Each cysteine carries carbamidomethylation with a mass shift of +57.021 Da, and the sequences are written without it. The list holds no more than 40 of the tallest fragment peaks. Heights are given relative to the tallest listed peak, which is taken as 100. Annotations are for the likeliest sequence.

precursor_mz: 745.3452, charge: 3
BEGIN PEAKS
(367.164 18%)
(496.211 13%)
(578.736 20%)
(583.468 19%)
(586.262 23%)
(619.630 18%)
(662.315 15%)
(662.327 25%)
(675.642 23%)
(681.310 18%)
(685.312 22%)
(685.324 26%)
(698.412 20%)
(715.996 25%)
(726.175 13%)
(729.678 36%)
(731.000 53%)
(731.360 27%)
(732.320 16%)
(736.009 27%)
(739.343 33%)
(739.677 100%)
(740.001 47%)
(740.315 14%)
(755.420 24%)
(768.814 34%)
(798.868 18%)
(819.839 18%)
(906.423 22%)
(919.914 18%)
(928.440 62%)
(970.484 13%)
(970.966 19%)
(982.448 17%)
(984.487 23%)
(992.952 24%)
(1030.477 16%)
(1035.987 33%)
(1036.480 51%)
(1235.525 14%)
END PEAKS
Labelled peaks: precursor-NH3³⁺ (739.68), y18²⁺ (928.44), y20²⁺ iso1 (1036.48), precursor-H2O³⁺ (739.34), y20²⁺ (1035.99), y7 (755.42), b9 (906.42), y18-NH3²⁺ (919.91)
ID: YSQGNVSAVGVTYDGHTALTR with a calcium ion in place of two protons (+37.947 Da); the site is not settled - 0.30

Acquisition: Digestion of the proteins employed trypsin. Note that the instrument was timsTOF Pro.